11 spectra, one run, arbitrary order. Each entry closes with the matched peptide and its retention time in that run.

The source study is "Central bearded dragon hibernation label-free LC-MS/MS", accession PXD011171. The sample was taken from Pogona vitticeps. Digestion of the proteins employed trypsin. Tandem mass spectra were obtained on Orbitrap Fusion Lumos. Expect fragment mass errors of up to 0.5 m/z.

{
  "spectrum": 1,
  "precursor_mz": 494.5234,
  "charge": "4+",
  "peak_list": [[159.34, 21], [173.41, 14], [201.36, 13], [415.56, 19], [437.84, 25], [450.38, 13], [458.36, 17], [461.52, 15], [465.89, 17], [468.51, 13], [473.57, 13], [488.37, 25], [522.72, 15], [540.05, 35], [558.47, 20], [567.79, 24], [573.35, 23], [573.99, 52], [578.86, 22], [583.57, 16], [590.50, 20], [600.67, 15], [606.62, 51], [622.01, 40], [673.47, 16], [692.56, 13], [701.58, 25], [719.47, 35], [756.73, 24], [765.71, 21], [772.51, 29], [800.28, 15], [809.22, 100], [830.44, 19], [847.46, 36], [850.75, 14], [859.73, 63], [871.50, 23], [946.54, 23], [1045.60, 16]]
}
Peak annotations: {"461.52": "y4", "590.50": "y5", "719.47": "y6", "847.46": "y7", "946.54": "y8", "1045.60": "y9", "701.58": "y12^2", "765.71": "y13^2", "809.22": "y14^2", "540.05": "y14^3", "859.73": "y15^2", "606.62": "y16^3", "465.89": "b9^2", "830.44": "y7-NH3", "692.56": "y12-H2O^2", "850.75": "y15-H2O^2 or b16^2"}
Putative peptide: SAVTSQEKVVVQEESVKK (very strong)
Retention time: 38.5 min

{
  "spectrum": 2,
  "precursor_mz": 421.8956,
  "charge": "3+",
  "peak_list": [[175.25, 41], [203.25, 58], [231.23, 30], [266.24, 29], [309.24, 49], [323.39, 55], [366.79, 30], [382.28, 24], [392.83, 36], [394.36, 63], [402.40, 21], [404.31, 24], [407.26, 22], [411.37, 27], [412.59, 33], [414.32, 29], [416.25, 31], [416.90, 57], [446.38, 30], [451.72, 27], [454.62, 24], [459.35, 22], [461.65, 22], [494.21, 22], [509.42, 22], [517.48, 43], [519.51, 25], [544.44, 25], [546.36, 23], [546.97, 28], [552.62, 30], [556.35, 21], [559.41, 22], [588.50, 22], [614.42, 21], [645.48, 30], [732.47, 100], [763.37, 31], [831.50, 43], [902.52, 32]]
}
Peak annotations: {"175.25": "y1", "544.44": "y4", "645.48": "y5", "323.39": "y5^2", "732.47": "y6", "366.79": "y6^2", "831.50": "y7", "902.52": "y8", "451.72": "y8^2", "517.48": "y9^2", "231.23": "b2", "407.26": "y7-H2O^2", "203.25": "a2"}
Putative peptide: TEMAVSTQIKR (very strong)
Retention time: 37.3 min

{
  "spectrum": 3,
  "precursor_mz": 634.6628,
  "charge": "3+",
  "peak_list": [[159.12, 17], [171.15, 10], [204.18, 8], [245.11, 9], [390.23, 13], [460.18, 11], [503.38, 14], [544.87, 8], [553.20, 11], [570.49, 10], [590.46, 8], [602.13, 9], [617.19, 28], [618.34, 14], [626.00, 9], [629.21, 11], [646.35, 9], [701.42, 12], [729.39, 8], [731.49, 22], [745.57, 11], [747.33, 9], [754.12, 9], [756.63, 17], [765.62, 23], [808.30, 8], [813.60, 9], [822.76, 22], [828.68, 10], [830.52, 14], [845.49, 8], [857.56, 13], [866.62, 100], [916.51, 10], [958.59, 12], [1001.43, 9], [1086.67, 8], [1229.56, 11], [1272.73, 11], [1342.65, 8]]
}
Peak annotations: {"204.18": "y2", "390.23": "y3", "503.38": "y4", "618.34": "y5", "731.49": "y6", "830.52": "y7", "958.59": "y8", "1086.67": "y9", "1272.73": "y10", "701.42": "y11^2", "765.62": "y12^2", "822.76": "y13^2", "866.62": "y14^2", "171.15": "b2", "857.56": "y14-H2O^2", "756.63": "y12-H2O^2 or b13^2", "159.12": "imm W"}
Putative peptide: GLSDQEWQKVIDIWGK (very strong)
Retention time: 64.4 min

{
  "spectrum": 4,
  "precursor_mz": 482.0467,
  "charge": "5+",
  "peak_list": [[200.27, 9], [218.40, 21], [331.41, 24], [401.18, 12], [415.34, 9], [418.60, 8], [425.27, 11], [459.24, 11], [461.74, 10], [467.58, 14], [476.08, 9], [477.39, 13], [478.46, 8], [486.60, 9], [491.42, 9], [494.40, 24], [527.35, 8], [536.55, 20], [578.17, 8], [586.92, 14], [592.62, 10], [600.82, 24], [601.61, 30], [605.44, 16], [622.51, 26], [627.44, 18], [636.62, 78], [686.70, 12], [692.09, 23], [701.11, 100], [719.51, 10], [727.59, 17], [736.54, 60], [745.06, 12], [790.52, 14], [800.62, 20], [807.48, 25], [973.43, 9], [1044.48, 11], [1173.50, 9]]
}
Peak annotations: {"218.40": "y2", "331.41": "y3", "494.40": "y4", "622.51": "y5", "736.54": "y6", "807.48": "y7", "536.55": "b9^2", "401.18": "b10^3", "636.62": "b11^2", "701.11": "b12^2", "491.42": "b13^3", "800.62": "b14^2", "477.39": "y4-NH3", "605.44": "y5-NH3", "719.51": "y6-NH3", "790.52": "y7-NH3", "627.44": "b11-H2O^2", "418.60": "b11-H2O^3", "200.27": "a2 or y2-H2O"}
Putative peptide: VKSYKHQAEEAEAQANQYLAK (very strong)
Retention time: 45.8 min

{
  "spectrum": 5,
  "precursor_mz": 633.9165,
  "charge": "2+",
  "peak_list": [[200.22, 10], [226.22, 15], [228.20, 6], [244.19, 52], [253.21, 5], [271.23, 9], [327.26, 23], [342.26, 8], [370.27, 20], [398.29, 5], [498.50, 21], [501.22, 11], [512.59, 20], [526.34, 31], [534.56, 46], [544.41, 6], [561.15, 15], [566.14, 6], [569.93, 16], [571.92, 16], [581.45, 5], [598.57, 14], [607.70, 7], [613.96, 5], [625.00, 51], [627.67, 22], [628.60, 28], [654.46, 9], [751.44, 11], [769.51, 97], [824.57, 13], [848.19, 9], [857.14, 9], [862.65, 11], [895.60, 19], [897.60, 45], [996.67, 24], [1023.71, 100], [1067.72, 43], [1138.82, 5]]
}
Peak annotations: {"244.19": "y2", "544.41": "y5", "769.51": "y7", "897.60": "y8", "996.67": "y9", "1067.72": "y10", "534.56": "y10^2", "598.57": "y11^2", "200.22": "b2", "271.23": "b3", "370.27": "b4", "498.50": "b5", "824.57": "b8", "895.60": "b9", "1023.71": "b10", "512.59": "b10^2", "561.15": "b11^2", "226.22": "y2-H2O", "526.34": "y5-H2O", "654.46": "y6-H2O", "751.44": "y7-H2O", "253.21": "b3-H2O", "342.26": "a4", "625.00": "prec-H2O^2"}
Putative peptide: AKAVKPKTAKPK (very strong)
Retention time: 23.1 min

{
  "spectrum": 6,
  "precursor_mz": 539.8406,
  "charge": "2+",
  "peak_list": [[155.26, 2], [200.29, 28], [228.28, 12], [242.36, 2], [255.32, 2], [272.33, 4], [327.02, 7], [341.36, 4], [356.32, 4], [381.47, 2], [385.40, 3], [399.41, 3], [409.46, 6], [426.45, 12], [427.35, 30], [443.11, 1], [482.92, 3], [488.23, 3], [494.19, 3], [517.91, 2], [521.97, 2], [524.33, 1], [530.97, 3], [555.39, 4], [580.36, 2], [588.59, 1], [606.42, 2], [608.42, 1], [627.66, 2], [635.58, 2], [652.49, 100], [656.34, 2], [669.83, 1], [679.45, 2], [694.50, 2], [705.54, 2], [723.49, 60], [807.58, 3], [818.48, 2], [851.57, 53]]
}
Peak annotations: {"385.40": "y3", "723.49": "y6", "851.57": "y7", "426.45": "y7^2", "228.28": "b2", "356.32": "b3", "694.50": "b6", "200.29": "a2", "530.97": "prec-H2O^2"}
Putative peptide: INQPKLPLR (strong)
Retention time: 44.2 min

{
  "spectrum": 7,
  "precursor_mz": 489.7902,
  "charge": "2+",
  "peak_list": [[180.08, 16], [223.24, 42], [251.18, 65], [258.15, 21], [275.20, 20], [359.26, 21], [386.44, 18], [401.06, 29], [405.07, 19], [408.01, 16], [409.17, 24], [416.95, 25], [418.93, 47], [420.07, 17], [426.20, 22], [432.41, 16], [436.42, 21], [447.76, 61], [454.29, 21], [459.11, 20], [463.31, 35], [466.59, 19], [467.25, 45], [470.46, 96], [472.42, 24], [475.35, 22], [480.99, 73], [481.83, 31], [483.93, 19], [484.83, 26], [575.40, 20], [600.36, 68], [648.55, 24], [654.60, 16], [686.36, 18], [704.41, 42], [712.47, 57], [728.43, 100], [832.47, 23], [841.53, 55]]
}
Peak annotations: {"275.20": "y2", "600.36": "y5", "728.43": "y6", "841.53": "y7", "251.18": "b2", "575.40": "b5", "704.41": "b6", "832.47": "b7", "416.95": "b7^2", "258.15": "y2-NH3", "686.36": "b6-H2O", "223.24": "a2", "480.99": "prec-H2O^2"}
Putative peptide: HLKPVEQK (very strong)
Retention time: 26.4 min

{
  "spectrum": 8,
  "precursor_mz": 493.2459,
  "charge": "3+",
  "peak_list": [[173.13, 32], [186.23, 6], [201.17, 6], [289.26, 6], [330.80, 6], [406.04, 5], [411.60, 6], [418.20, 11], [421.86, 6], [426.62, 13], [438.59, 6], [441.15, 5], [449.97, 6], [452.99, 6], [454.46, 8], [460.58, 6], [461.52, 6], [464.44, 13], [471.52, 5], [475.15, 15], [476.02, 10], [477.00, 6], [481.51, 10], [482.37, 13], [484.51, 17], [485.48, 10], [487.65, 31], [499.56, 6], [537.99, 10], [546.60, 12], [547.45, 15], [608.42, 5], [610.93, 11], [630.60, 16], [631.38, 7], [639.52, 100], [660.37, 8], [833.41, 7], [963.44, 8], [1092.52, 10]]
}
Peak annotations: {"289.26": "y2", "418.20": "y3", "660.37": "y5", "330.80": "y5^2", "438.59": "y7^2", "963.44": "y8", "482.37": "y8^2", "1092.52": "y9", "546.60": "y9^2", "610.93": "y10^2", "639.52": "y11^2", "426.62": "y11^3", "464.44": "y12^3", "201.17": "b2", "537.99": "y9-H2O^2", "630.60": "y11-H2O^2", "173.13": "a2", "487.65": "prec-H2O^3"}
Putative peptide: SLGKESSENKENR (very strong)
Retention time: 25.2 min

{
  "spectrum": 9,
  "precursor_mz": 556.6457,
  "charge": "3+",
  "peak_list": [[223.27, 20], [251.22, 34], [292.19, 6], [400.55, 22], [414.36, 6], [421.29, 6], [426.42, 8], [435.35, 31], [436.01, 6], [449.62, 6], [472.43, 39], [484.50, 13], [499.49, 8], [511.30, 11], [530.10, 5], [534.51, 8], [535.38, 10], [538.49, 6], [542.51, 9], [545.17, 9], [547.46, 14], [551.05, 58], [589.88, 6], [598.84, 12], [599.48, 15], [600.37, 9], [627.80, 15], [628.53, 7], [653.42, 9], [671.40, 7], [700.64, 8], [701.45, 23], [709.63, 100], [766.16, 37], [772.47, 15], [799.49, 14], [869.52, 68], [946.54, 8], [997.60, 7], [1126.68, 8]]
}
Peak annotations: {"472.43": "y4", "600.37": "y5", "701.45": "y6", "772.47": "y7", "869.52": "y8", "435.35": "y8^2", "997.60": "y9", "499.49": "y9^2", "1126.68": "y10", "627.80": "y11^2", "709.63": "y12^2", "766.16": "y13^2", "511.30": "y13^3", "251.22": "b2", "414.36": "b3", "671.40": "b5", "799.49": "b6", "400.55": "b6^2", "484.50": "b8^2", "598.84": "b10^2", "700.64": "y12-H2O^2", "653.42": "b5-H2O", "589.88": "b10-H2O^2", "223.27": "a2", "551.05": "prec-H2O^3"}
Putative peptide: HLYKEKPATQPVTR (very strong)
Retention time: 31.0 min

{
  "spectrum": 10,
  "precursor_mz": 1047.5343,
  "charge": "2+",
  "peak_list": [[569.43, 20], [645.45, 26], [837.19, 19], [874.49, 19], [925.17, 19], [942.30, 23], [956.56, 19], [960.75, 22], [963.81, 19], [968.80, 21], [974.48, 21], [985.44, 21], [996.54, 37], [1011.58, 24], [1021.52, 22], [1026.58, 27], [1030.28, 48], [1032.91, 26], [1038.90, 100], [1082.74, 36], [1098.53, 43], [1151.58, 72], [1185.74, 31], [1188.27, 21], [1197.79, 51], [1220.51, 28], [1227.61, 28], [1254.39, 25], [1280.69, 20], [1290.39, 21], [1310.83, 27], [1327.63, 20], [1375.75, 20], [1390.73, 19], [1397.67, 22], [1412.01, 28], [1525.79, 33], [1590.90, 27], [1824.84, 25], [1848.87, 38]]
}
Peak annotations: {"874.49": "y8", "1011.58": "y9", "1098.53": "y10", "1227.61": "y11", "1397.67": "y13", "1525.79": "y14", "1824.84": "y17", "569.43": "b5", "996.54": "b9", "1220.51": "b11", "1390.73": "b13", "1590.90": "b15", "1848.87": "b17", "925.17": "b17^2", "960.75": "b18^2", "1038.90": "prec-H2O^2"}
Putative peptide: LRGIEQAVESHAVAEEEAR (very strong)
Retention time: 47.7 min

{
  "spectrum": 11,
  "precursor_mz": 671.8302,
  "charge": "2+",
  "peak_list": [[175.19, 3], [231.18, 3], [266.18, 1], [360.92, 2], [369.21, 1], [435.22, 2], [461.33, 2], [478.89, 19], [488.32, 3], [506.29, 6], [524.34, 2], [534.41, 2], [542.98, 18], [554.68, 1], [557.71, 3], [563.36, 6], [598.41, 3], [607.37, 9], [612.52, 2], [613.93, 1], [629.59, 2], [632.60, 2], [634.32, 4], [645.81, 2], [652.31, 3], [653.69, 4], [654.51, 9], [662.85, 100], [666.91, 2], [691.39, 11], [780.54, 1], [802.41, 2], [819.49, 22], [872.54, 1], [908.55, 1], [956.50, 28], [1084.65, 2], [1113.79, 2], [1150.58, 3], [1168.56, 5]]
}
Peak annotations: {"175.19": "y1", "435.22": "y3", "563.36": "y4", "691.39": "y5", "819.49": "y6", "956.50": "y7", "478.89": "y7^2", "542.98": "y8^2", "607.37": "y9^2", "652.31": "b5", "908.55": "b7", "1168.56": "b9", "802.41": "y6-NH3", "598.41": "y9-H2O^2", "369.21": "b3-H2O", "506.29": "b4-H2O", "634.32": "b5-H2O", "1150.58": "b9-H2O", "231.18": "a2", "662.85": "prec-H2O^2"}
Putative peptide: EEKHQKQMER (very strong)
Retention time: 23.1 min